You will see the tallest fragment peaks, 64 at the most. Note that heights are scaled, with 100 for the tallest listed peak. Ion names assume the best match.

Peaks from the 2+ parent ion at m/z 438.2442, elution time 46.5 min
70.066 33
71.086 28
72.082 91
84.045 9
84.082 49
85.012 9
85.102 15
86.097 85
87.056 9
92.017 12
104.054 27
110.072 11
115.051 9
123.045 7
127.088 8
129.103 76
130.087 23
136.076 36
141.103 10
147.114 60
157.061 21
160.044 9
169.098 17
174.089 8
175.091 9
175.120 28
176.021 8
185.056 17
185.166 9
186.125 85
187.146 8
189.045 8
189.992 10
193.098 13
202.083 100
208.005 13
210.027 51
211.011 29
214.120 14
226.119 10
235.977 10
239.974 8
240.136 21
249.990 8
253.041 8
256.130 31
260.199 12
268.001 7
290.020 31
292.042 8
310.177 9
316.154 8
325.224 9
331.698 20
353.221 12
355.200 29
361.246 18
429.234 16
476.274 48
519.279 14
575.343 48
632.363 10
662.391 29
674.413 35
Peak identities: 147.11 (y1 +K); 260.20 (y2 +L); 361.25 (y3 +T); 476.27 (y4 +D); 575.34 (y5 +V); 674.41 (y6 +V); 202.08 (b2 +SN); 129.10 (y1-H2O); 130.09 (y1-NH3); 185.06 (b2-NH3); 174.09 (a2); 316.15 (int VDT); 429.23 (int VDTL); 72.08 (imm V); 84.08 (imm K-NH3); 86.10 (imm L/I); 87.06 (imm N)
Assignment: SNVVDTLK
ID confidence: 99%
Molecular formula: C37H66N10O14; Precursor error: -2.5 ppm; Matched intensity: 46%; Bonds covered: 6 of 7; Neutral mass: 874.474 Da; Stretches of unproven order: S1-N2

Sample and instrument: Peptides were produced with trypsin as the protease. The instrument was Q Exactive.